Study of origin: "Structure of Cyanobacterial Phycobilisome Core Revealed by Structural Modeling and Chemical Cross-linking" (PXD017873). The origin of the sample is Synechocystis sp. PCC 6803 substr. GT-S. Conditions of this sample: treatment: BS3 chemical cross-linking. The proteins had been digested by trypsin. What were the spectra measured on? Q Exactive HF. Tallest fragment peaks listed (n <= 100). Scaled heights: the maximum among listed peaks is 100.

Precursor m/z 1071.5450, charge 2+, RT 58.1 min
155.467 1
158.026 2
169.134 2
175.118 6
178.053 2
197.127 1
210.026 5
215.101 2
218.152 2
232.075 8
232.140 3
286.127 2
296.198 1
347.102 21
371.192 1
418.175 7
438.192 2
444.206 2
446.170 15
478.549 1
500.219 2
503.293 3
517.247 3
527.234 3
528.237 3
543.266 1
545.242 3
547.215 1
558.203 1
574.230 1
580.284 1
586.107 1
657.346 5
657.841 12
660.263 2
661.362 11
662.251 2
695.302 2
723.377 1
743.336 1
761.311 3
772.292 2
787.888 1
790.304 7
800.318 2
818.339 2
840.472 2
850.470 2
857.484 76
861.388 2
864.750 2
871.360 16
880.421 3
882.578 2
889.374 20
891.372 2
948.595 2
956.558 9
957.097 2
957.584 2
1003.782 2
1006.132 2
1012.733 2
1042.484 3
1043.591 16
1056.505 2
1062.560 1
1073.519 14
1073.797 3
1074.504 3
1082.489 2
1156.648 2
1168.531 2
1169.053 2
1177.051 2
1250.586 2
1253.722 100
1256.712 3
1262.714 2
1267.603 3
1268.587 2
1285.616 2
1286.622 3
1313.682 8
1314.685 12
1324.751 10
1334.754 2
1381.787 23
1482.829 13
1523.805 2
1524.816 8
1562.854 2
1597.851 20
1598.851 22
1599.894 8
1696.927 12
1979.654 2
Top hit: [Carbamyl]-GMDVVDTGAPISVPVGTGTLGR
Assignment confidence: 0.80
Precursor neutral mass: 2141.075 Da
Fragment ions:
169.13  int(VP-CO)
175.12  y1
197.13  int(VP)
215.10  int(DV)
232.08  b2
232.14  y2
296.20  int(VPV)
347.10  b3
418.18  a4
446.17  b4
503.29  y5
517.25  a5
527.23  b5-H2O
545.24  b5
660.26  b6
661.36  y7
761.31  b7
800.32  b8-H2O
818.34  b8
840.47  y9-NH3
857.48  y9
871.36  b9-H2O
889.37  b9
956.56  y10
1043.59  y11
1062.56  precursor-H2O²⁺
1156.65  y12
1168.53  b12-H2O
1253.72  y13
1267.60  b13-H2O
1285.62  b13
1286.62  b13 M+1
1324.75  y14
1381.79  y15
1482.83  y16
1597.85  y17
1598.85  y17 M+1
1696.93  y18